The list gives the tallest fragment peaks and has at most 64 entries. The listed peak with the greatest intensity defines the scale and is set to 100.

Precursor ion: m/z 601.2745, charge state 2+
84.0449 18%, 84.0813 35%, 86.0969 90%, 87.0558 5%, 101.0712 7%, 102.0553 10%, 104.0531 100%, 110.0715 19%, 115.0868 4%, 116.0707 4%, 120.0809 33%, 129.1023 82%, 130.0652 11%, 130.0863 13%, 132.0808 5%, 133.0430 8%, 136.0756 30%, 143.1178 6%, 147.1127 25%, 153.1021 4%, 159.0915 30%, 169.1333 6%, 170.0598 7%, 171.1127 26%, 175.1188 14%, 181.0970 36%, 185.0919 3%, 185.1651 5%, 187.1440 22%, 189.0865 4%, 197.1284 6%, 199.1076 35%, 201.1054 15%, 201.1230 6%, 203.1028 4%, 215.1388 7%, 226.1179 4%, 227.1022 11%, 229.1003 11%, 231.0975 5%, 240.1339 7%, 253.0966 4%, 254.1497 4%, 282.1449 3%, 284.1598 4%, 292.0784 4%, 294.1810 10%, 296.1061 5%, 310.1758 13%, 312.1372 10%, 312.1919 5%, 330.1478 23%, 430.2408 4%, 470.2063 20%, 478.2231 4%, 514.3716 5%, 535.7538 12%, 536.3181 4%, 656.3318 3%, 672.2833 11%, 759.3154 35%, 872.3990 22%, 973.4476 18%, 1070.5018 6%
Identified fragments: 84.0813 is imm K-NH3; 86.0969 is imm L/I; 104.0531 is imm M; 129.1023 is y1-H2O; 130.0863 is y1-NH3; 133.0430 is imm C(cam); 136.0756 is imm Y; 147.1127 is y1; 171.1127 is PT-CO internal; 181.0970 is PT-H2O internal; 187.1440 is TL-CO internal; 197.1284 is TL-H2O internal; 199.1076 is PT internal; 201.1054 is a2; 201.1230 is LS internal; 215.1388 is TL internal; 229.1003 is b2; 292.0784 is MC[Carbamidomethyl] internal; 294.1810 is PTL-H2O internal; 310.1758 is y2; 312.1372 is b3-H2O; 312.1919 is PTL internal; 330.1478 is b3; 470.2063 is y3; 478.2231 is y8-H2O 2+; 535.7538 is y9 2+; 672.2833 is y5; 759.3154 is y6; 872.3990 is y7; 973.4476 is y8; 1070.5018 is y9
Peptide call: MPTLSAMC[Carbamidomethyl]YK [firm]
PTMs: carbamidomethylation on C8
Matched intensity: 74%
Cleavages seen: 8 of 9
Protein's organism: Aliivibrio salmonicida
Neutral mass: 1200.534 Da
Order not fixed by the main ion series: A6-M7

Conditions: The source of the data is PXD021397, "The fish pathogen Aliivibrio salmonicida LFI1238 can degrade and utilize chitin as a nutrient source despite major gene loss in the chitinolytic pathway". Species sampled: Aliivibrio salmonicida LFI1238. Digestion enzyme: trypsin. The peptide ions were fragmented by HCD; the mass spectrometer was Q Exactive.